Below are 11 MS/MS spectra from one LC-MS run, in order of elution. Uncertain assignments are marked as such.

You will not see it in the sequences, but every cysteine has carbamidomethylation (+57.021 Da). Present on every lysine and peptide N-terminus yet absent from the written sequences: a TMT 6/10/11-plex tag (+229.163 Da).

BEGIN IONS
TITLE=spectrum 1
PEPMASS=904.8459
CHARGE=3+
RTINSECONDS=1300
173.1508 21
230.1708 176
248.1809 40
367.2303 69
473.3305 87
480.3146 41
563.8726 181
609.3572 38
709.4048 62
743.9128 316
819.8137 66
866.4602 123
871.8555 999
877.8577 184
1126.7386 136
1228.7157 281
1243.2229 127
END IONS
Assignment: HLEAADKGHS(ph)PAQKPK as its M+2 isotope, probability 90%
Chemical formula: C106[13C]16H201N28[15N]4O34P
Intensity explained: 42%
Stretches of unproven order: A4-D6, K7-H9, P11-K14, P15-K16
Peak labels: 473.3305 -> y2+, 1126.7386 -> y6+, 563.8726 -> y6++, 367.2303 -> b1+, 480.3146 -> b2+, 609.3572 -> b3+, 866.4602 -> b6+, 709.4048 -> b9++, 743.9128 -> b10-H3PO4++, 230.1708 -> intact tag

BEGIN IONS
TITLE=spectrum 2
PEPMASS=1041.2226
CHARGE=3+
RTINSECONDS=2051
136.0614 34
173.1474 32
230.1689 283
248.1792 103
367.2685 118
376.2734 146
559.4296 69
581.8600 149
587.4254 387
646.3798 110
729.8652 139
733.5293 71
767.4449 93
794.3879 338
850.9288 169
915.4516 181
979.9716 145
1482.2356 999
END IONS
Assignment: KPEEEEEEELEETAQEKK as its M+1 isotope, probability 90%
Chemical formula: C123[13C]16H226N26[15N]4O49
Intensity explained: 67%
Stretches of unproven order: P2-E8, T13-E16
Peak labels: 376.2734 -> y1+, 733.5293 -> y2+, 367.2685 -> y2++, 581.8600 -> y6++, 646.3798 -> y7++, 767.4449 -> y9++, 587.4254 -> b1+, 729.8652 -> b8++, 794.3879 -> b9++, 850.9288 -> b10++, 915.4516 -> b11++, 979.9716 -> b12++, 559.4296 -> a1+, 230.1689 -> intact tag

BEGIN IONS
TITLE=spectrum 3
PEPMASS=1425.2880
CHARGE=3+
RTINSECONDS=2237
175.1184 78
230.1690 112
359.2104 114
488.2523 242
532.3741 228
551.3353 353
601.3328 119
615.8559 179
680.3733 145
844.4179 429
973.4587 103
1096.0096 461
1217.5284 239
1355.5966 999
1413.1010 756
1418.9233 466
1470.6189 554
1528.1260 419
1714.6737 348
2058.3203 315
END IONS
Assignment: EEIQDEEDDDDYVEEGEEEEEEEEGGLRGEKR as its M+1 isotope, probability 90%
Chemical formula: C168[13C]8H268N42[15N]2O79
Intensity explained: 42%
Stretches of unproven order: Q4-D5, E7-D8, D9-E15, G16-E22, G25-E30
Peak labels: 175.1184 -> y1+, 532.3741 -> y2+, 551.3353 -> y8++, 615.8559 -> y9++, 680.3733 -> y10++, 1096.0096 -> y17++, 359.2104 -> b1+, 488.2523 -> b2+, 601.3328 -> b3+, 844.4179 -> b5+, 973.4587 -> b6+, 1217.5284 -> b8+, 230.1690 -> intact tag

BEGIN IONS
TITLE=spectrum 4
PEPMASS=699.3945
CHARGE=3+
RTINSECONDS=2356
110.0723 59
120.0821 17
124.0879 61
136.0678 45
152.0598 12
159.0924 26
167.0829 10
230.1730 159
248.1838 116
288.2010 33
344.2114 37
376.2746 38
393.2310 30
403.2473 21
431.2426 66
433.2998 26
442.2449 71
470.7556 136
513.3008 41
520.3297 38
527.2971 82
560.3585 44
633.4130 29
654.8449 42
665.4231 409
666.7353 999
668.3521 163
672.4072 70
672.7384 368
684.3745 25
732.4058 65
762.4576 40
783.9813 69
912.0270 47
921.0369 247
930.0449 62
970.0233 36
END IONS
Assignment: AVEEM(ox)NGKEISGK as its M+1 isotope, probability 75%; AVEEM(ox)N(deam)GKEISGK, probability 15%
Peak labels, assuming the first: 376.2746 -> y1+, 433.2998 -> y2+, 520.3297 -> y3+, 633.4130 -> y4+, 762.4576 -> y5+, 560.3585 -> y6++

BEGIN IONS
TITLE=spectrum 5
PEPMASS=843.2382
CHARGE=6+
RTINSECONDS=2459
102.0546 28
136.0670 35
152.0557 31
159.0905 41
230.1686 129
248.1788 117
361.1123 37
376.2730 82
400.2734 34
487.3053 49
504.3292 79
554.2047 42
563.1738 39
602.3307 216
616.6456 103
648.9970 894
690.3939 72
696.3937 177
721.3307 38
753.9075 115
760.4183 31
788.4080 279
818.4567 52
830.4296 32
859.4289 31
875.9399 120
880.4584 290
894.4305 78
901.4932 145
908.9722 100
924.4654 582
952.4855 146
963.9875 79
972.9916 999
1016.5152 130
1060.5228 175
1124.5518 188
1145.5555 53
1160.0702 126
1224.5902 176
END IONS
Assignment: AVSDWIDEQEKGSSEQAESDNMDVPPEDDSKEGAGEQK as its M+1 isotope, probability 60%; AVSDWIDEQEKGSSEQAESDN(deam)MDVPPEDDSKEGAGEQK, probability 35%
Peak labels, assuming the first: 376.2730 -> y1+, 504.3292 -> y2+, 690.3939 -> y4+, 818.4567 -> y6+, 696.3937 -> y9++, 753.9075 -> y10++, 875.9399 -> y12++, 924.4654 -> y13++, 616.6456 -> y13+++, 972.9916 -> y14++, 648.9970 -> y14+++, 400.2734 -> b2+, 487.3053 -> b3+, 602.3307 -> b4+, 788.4080 -> b5+, 901.4932 -> b6+, 1016.5152 -> b7+, 1145.5555 -> b8+, 880.4584 -> b11++, 908.9722 -> b12++, 952.4855 -> b13++, 1060.5228 -> b15++, 1124.5518 -> b16++, 1160.0702 -> b17++, 1224.5902 -> b18++, 963.9875 -> y14-H2O++, 760.4183 -> a5+, 361.1123 -> internal DNM, 554.2047 -> internal PPEDD, 102.0546 -> imm(E), 159.0905 -> imm(W), 230.1686 -> intact tag

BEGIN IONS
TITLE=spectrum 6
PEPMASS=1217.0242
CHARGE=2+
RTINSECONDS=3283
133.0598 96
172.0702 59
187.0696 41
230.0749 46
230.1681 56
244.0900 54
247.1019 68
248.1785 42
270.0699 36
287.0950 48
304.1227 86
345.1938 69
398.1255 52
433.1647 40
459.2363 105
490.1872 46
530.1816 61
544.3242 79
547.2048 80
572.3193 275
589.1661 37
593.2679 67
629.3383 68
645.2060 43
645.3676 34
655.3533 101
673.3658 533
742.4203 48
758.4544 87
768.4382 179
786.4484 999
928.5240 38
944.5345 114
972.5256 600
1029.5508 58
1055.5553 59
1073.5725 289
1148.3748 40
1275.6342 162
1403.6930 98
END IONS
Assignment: DNLTLWTS(ph)DQQDEEAGEGN as its M+2 isotope, probability 85%
Chemical formula: C94[13C]4H149N25[15N]O44P
Intensity explained: 75%
Stretches of unproven order: S8-G18
Peak labels: 133.0598 -> y1+, 345.1938 -> b1+, 459.2363 -> b2+, 572.3193 -> b3+, 673.3658 -> b4+, 786.4484 -> b5+, 972.5256 -> b6+, 1073.5725 -> b7+, 172.0702 -> y2-H2O+, 655.3533 -> b4-H2O+, 768.4382 -> b5-H2O+, 1055.5553 -> b7-H2O+, 544.3242 -> a3+, 645.3676 -> a4+, 758.4544 -> a5+, 944.5345 -> a6+, 187.0696 -> internal GE, 244.0900 -> internal DQ, 230.1681 -> intact tag

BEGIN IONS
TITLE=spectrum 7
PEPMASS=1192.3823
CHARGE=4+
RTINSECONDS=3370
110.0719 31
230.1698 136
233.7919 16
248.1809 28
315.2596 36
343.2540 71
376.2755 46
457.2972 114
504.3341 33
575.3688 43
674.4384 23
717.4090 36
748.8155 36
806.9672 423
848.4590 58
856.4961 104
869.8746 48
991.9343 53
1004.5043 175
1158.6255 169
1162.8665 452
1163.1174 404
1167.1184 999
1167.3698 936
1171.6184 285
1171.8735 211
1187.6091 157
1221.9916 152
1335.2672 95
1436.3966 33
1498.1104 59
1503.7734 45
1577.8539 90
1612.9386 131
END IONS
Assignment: INPYMSS(ph)PCHIEMILTEKEQIVPKPEEEVAQK as its M+2 isotope, probability 70%; INPYMS(ph)SPCHIEMILTEKEQIVPKPEEEVAQK as its M+2 isotope, probability 25%
Peak labels, assuming the first: 376.2755 -> y1+, 504.3341 -> y2+, 575.3688 -> y3+, 674.4384 -> y4+, 1158.6255 -> y8+, 1612.9386 -> y10+, 806.9672 -> y10++, 856.4961 -> y11++, 1335.2672 -> y17++, 343.2540 -> b1+, 457.2972 -> b2+, 717.4090 -> b4+, 848.4590 -> b5+, 748.8155 -> b10++, 869.8746 -> b12++, 991.9343 -> b14++, 1004.5043 -> b7-H3PO4+, 315.2596 -> a1+, 1167.3698 -> precursor-H3PO4++++, 1187.6091 -> precursor-NH3++++, 110.0719 -> imm(H), 230.1698 -> intact tag

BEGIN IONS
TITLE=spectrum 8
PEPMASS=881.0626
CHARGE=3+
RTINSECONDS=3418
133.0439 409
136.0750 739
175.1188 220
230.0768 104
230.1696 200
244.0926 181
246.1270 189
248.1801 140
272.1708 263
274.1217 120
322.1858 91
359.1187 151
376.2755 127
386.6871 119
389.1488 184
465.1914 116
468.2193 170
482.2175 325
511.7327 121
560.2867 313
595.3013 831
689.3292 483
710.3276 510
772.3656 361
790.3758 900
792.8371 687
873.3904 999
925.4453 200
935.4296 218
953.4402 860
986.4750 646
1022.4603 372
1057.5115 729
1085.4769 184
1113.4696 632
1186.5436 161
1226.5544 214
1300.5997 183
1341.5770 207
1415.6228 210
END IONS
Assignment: NTDETYCIDNEALYDICFR, probability 99%
Chemical formula: C110[13C]4H170N27[15N]O40S2
Intensity explained: 86%
Cleavage: one end was not made by the enzyme
Stretches of unproven order: N1-D3
Peak labels: 175.1188 -> y1+, 322.1858 -> y2+, 482.2175 -> y3+, 595.3013 -> y4+, 710.3276 -> y5+, 873.3904 -> y6+, 986.4750 -> y7+, 1057.5115 -> y8+, 1186.5436 -> y9+, 1300.5997 -> y10+, 1415.6228 -> y11+, 560.2867 -> b3+, 689.3292 -> b4+, 790.3758 -> b5+, 953.4402 -> b6+, 1113.4696 -> b7+, 1226.5544 -> b8+, 1341.5770 -> b9+, 465.1914 -> y3-NH3+, 772.3656 -> b5-H2O+, 935.4296 -> b6-H2O+, 925.4453 -> a6+, 1085.4769 -> a7+, 230.0768 -> internal DN, 244.0926 -> internal NE, 246.1270 -> internal CI-CO, 274.1217 -> internal CI, 359.1187 -> internal DNE, 389.1488 -> internal CID, 133.0439 -> imm(C(cam)), 136.0750 -> imm(Y), 230.1696 -> intact tag

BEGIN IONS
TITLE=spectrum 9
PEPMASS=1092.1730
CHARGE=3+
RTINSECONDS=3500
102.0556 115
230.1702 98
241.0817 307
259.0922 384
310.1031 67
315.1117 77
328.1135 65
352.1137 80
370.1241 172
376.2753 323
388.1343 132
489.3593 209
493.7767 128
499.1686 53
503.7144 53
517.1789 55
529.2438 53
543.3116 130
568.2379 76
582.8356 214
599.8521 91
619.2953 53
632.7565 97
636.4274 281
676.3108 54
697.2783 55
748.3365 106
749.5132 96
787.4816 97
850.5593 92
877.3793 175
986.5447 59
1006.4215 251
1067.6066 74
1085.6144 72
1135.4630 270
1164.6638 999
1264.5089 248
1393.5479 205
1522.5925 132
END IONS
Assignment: MEEEEEEEEEEEESLPGCTLFIK as its M+1 isotope, probability 99%
Chemical formula: C133[13C]8H219N27[15N]2O55S2
Intensity explained: 82%
Stretches of unproven order: M1-E3, E11-L15, G17-C18
Peak labels: 376.2753 -> y1+, 489.3593 -> y2+, 636.4274 -> y3+, 749.5132 -> y4+, 850.5593 -> y5+, 1067.6066 -> y7+, 1164.6638 -> y8+, 582.8356 -> y8++, 619.2953 -> b3+, 748.3365 -> b4+, 877.3793 -> b5+, 1006.4215 -> b6+, 1135.4630 -> b7+, 1264.5089 -> b8+, 1393.5479 -> b9+, 1522.5925 -> b10+, 241.0817 -> internal EE-H2O, 259.0922 -> internal EE, 315.1117 -> internal PGC, 370.1241 -> internal EEE-H2O, 388.1343 -> internal EEE, 517.1789 -> internal EEEE, 529.2438 -> internal PGCTL, 676.3108 -> internal PGCTLF, 102.0556 -> imm(E), 230.1702 -> intact tag

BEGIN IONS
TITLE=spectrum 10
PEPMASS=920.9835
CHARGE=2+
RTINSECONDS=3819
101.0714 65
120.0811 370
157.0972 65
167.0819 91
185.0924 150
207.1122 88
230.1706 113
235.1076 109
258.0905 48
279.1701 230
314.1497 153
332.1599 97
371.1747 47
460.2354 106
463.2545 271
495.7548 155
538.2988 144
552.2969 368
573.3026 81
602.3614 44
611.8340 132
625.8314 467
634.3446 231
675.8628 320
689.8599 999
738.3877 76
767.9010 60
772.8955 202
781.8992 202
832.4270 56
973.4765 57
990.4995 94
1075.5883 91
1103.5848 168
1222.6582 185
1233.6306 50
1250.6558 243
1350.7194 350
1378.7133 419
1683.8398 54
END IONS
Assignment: FRCPEALFQPSFL, probability 85%
Chemical formula: C84[13C]4H130N19[15N]O21S
Intensity explained: 84%
Stretches of unproven order: F1-A6, P10-S11, F12-L13
Peak labels: 279.1701 -> y2+, 463.2545 -> y4+, 738.3877 -> y6+, 990.4995 -> b6+, 495.7548 -> b6++, 1103.5848 -> b7+, 552.2969 -> b7++, 1250.6558 -> b8+, 625.8314 -> b8++, 1378.7133 -> b9+, 689.8599 -> b9++, 781.8992 -> b11++, 573.3026 -> y5-H2O+, 973.4765 -> b6-NH3+, 1233.6306 -> b8-NH3+, 772.8955 -> b11-H2O++, 1075.5883 -> a7+, 1222.6582 -> a8+, 1350.7194 -> a9+, 157.0972 -> internal PS-CO, 167.0819 -> internal PS-H2O, 185.0924 -> internal PS, 207.1122 -> internal SF-CO, 235.1076 -> internal SF, 258.0905 -> internal CP, 314.1497 -> internal PSF-H2O, 332.1599 -> internal PSF, 101.0714 -> imm(Q), 120.0811 -> imm(F), 230.1706 -> intact tag

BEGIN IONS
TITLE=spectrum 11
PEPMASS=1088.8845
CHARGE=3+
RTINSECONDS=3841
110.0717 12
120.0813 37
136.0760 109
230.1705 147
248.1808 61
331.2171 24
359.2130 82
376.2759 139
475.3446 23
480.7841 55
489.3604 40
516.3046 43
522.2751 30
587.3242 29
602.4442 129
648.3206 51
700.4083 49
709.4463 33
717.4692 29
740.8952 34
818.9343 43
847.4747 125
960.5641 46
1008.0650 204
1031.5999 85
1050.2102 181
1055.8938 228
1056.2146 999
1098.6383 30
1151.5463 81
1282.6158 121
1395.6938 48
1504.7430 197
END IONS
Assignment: EYGS(ph)TSSIDKQGTSGESFFDLLK as its M+1 isotope, probability 45%; EYGSTS(ph)SIDKQGTSGESFFDLLK as its M+1 isotope, probability 20%; EYGSTSS(ph)IDKQGTSGESFFDLLK as its M+1 isotope, probability 10%; EYGST(ph)SSIDKQGTSGESFFDLLK as its M+1 isotope, probability 10%
Peak labels, assuming the first: 376.2759 -> y1+, 489.3604 -> y2+, 602.4442 -> y3+, 717.4692 -> y4+, 1098.6383 -> y7+, 1008.0650 -> y14++, 359.2130 -> b1+, 522.2751 -> b2+, 648.3206 -> b4-H3PO4+, 1151.5463 -> b9-H3PO4+, 818.9343 -> b11-H3PO4++, 1282.6158 -> b20-H3PO4++, 1395.6938 -> b22-H3PO4++, 331.2171 -> a1+, 1055.8938 -> precursor-H3PO4+++, 120.0813 -> imm(F), 136.0760 -> imm(Y), 230.1705 -> intact tag

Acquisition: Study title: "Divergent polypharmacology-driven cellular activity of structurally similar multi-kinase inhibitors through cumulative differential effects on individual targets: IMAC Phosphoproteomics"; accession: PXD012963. Sample species: Homo sapiens. Sample conditions: strain: NCI-H1155; material: cells; health: lung cancer cell line; dose: 1 µM; time: 3 h; extract: IMAC phosphopeptide enrichment; tmt channels: DMSO vehicle, foretinib, cabozantinib (duplicates each). Digested with trypsin. Measured on Q Exactive.